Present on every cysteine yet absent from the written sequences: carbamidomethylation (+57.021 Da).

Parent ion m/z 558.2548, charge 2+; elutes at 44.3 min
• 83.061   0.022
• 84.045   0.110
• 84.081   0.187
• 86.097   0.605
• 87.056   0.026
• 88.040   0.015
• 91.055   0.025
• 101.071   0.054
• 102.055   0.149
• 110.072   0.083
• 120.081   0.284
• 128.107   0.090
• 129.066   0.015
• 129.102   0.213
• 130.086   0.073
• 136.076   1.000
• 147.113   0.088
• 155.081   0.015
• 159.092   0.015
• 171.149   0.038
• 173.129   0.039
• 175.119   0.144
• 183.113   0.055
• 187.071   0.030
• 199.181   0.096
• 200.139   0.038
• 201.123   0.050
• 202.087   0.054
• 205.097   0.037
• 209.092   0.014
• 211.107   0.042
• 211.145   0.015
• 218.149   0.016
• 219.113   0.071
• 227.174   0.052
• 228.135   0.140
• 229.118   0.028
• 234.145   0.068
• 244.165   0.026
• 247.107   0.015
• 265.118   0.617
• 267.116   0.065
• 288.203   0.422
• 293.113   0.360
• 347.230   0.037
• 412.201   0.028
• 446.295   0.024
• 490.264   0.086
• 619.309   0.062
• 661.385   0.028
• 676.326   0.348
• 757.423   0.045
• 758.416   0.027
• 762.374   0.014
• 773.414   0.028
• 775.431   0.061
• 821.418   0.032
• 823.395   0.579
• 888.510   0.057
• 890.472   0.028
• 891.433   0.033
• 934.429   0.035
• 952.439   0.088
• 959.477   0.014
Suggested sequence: YEFGESDLR (99%)
Modifications: none
Matched intensity: 70%
Backbone bonds with an ion: 7 of 8
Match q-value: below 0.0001
Residues whose order the peaks leave open: S6-D7
Ions assigned: {"84.05": "immonium E-H2O", "86.10": "immonium L/I", "88.04": "immonium D", "102.06": "immonium E", "120.08": "immonium F", "136.08": "immonium Y", "175.12": "y1", "187.07": "int(GE)", "201.12": "int(DL-CO)", "205.10": "int(FG)", "229.12": "int(DL)", "265.12": "a2", "288.20": "y2", "293.11": "b2", "412.20": "y7 2+", "490.26": "y4", "619.31": "y5", "676.33": "y6", "823.40": "y7", "934.43": "y8-H2O", "952.44": "y8"}
Probable co-eluting peptide: LNLNNTVLSK/2 at m/z 558.33, with y1 147.11, b2 228.14, y2 234.15, y3 347.23, y4 446.30, y6 661.39, y7 775.43, y8 888.51

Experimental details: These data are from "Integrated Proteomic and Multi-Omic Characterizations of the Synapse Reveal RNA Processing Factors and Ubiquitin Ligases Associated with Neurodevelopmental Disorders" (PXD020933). The study covers Homo sapiens and Mus musculus. The sample: strain: hiPSC-derived induced neurons; material: induced neurons; time: 3 weeks; extract: postsynaptic density fraction. The protease here was trypsin. Mass spectrometer Q Exactive, fragmentation HCD.